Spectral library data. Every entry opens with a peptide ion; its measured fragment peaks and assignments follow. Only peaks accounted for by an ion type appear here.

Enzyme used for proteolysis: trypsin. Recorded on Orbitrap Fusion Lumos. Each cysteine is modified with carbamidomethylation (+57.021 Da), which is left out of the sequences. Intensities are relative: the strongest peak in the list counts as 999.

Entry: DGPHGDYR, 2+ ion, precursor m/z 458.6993
110.071	80	imm(H)
112.086	44	imm(R-NH3)
158.092	180	y1-NH3
175.118	404	y1
235.118	63	internal PH
321.156	53	y2-NH3
338.181	999	y2
372.675	103	y6(2+)
379.171	66	a4
407.165	88	b4
449.695	47	parent-H2O(2+)
450.187	45	parent-NH3(2+)
464.188	107	b5
510.225	260	y4
579.215	123	b6
647.287	504	y5
801.367	271	y7
Probability correct: 0.99